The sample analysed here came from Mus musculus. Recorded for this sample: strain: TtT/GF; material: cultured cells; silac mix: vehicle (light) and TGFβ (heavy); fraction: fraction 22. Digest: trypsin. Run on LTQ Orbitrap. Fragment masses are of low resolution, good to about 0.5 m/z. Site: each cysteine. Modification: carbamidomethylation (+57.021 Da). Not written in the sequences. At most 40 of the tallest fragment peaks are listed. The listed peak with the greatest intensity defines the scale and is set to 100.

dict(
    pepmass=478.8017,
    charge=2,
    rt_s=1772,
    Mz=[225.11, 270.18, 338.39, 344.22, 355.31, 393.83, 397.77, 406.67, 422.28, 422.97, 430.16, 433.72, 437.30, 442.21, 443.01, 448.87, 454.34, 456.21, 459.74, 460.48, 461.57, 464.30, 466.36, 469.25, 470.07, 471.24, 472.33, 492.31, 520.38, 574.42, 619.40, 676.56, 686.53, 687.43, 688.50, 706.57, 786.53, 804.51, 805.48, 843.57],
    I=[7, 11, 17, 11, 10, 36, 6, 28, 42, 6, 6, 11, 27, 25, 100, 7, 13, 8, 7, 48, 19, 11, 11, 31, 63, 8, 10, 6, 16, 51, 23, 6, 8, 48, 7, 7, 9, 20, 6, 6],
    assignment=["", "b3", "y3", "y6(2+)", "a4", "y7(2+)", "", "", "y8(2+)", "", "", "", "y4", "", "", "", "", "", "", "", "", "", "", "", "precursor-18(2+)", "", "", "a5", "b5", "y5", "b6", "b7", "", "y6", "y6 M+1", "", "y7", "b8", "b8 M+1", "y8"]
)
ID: LGVLHVGQK(+6)
Confidence in the match: 99%
Calculated monoisotopic mass: 955.5910 Da
Precursor mass error: -2.3 ppm
Explained intensity: 52%
Backbone bonds with an ion: 8 of 8
From protein: Phosphatidylinositol-3-phosphatase SAC1 (Sacm1l, Q9EP69)
Position in protein: 415-423
Residues the ladder does not order: none